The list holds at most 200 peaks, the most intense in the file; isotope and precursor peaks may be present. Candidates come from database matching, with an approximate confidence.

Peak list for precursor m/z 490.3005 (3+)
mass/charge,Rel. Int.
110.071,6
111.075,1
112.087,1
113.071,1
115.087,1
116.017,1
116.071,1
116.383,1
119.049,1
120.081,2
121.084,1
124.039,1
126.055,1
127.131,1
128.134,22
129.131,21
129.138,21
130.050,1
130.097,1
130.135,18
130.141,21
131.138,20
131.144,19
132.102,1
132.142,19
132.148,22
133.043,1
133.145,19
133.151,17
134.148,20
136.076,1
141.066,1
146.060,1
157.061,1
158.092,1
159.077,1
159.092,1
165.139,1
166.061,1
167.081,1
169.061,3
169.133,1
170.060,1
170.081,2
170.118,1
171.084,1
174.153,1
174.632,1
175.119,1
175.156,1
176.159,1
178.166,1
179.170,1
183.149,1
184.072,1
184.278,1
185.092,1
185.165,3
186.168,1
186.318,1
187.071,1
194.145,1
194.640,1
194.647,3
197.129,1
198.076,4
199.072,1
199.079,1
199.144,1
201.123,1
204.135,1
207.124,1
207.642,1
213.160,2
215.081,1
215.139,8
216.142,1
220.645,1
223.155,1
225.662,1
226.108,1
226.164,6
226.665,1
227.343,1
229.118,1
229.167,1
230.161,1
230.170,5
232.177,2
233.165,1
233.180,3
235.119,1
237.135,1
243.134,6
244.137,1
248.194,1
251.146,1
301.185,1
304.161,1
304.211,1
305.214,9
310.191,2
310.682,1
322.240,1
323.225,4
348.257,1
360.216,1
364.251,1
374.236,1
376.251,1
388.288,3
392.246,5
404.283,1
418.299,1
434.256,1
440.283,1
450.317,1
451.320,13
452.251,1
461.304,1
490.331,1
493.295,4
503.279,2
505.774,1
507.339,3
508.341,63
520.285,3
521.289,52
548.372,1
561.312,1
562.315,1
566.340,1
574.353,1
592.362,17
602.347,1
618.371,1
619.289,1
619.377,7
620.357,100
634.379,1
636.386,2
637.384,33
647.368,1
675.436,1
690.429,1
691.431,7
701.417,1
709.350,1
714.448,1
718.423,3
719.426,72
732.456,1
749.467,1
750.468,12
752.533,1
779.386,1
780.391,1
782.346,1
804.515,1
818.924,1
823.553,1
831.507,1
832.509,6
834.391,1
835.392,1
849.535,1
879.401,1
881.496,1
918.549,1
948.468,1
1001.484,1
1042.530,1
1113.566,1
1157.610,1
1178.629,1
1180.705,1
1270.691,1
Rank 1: (+304.21)-SEVVLEGK(+304.21)
Conf.: 99%
Modified residues: a TMTpro tag on the N-terminus and a TMTpro tag on K8; Formula: C53[13C]14H115N11[15N]4O20; Precursor mass error: +0.2 ppm; Explained intensity: 88%; Backbone bonds with an ion: 7 of 7; Order not fixed by the main ion series: none
Marked peaks: 127.131 reporter ion; 128.134 reporter ion; 129.131 reporter ion; 129.138 reporter ion; 130.135 reporter ion; 130.141 reporter ion; 131.138 reporter ion; 131.144 reporter ion; 132.142 reporter ion; 132.148 reporter ion; 133.145 reporter ion; 133.151 reporter ion; 134.148 reporter ion; 159.077 int. EG-CO; 169.061 int. EG-H2O; 185.165 int. VL-CO; 186.168 int. VL-CO isotope; 187.071 int. EG; 199.144 int. VV; 201.123 int. EV-CO; 213.160 int. VL; 215.139 int. LE-CO; 216.142 int. LE-CO isotope; 226.164 y1++; 226.665 y1++ isotope; 229.118 int. EV; 243.134 int. LE; 244.137 int. LE isotope; 305.214 tag ion; 310.191 y3-H2O++; 310.682 y3-NH3++; 364.251 a1; 392.246 b1; 451.320 y1; 490.331 y2-H2O; 493.295 a2; 503.279 b2-H2O; 508.341 y2; 521.289 b2; 592.362 a3; 602.347 b3-H2O; 619.377 y3-H2O; 620.357 b3; 637.384 y3; 691.431 a4; 701.417 b4-H2O; 719.426 b4; 732.456 y4-H2O; 750.468 y4; 804.515 a5; 832.509 b5; 849.535 y5

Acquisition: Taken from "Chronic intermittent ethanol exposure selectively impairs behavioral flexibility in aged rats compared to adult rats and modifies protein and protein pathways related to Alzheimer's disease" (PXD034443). The biological material was derived from Rattus norvegicus. Recorded for this sample: material: hippocampus; time: aged (70 weeks old at start); tmt mix: ethanol gavage and water gavage rats; fraction: 22. Digestion: trypsin. The instrument in this experiment was Q Exactive HF.